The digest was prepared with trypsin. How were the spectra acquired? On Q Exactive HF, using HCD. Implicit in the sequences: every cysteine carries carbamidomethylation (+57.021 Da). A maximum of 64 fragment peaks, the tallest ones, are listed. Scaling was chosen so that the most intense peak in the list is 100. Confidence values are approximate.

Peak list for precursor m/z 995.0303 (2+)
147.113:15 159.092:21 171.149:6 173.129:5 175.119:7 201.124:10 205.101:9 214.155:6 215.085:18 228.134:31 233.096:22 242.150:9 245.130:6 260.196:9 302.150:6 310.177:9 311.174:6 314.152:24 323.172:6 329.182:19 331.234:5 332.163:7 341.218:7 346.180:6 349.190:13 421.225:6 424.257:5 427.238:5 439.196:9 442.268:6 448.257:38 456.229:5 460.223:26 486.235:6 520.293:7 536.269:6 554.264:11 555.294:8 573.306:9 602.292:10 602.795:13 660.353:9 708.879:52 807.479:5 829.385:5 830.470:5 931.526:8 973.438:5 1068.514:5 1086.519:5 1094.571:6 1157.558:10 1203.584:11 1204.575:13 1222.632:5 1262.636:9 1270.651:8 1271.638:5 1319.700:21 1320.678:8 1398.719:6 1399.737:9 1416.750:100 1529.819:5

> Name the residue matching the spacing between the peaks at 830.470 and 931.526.
The residue mass of threonine (T) is 101.048, which matches the gap of 101.056.

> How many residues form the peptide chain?
Number of residues: 18.

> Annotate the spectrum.
147.11 [y1], 260.20 [y2], 331.23 [y3], 830.47 [y8], 931.53 [y9], 1094.57 [y10], 1222.63 [y11], 1319.70 [y12], 660.35 [y12++], 1416.75 [y13], 708.88 [y13++], 1529.82 [y14], 233.10 [b2], 332.16 [b3], 460.22 [b4], 573.31 [b5], 1398.72 [y13-H2O], 1399.74 [y13-NH3], 215.09 [b2-H2O], 314.15 [b3-H2O], 555.29 [b5-H2O], 205.10 [a2], 173.13 [int. TV-CO], 201.12 [int. TV], 214.16 [int. QL-CO], 228.13 [int. VQ], 242.15 [int. QL], 311.17 [int. TVQ-H2O], 323.17 [int. PPQ], 329.18 [int. TVQ], 341.22 [int. VQL], 442.27 [int. TVQL], 486.24 [int. PPQY]

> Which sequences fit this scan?
MTVQLPPQYTNQGSLALK
Reliability: 0.99

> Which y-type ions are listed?
y1, y2, y3, y8, y9, y10, y11, y12, y13 and y14.

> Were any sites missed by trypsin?
No missed sites.

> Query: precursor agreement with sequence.
theoretical_mz=995.0273; error=+3.0 ppm.

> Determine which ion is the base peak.
mz=1416.750; ion=y13; description=the last 13 residues (PPQYTNQGSLALK), charge 1+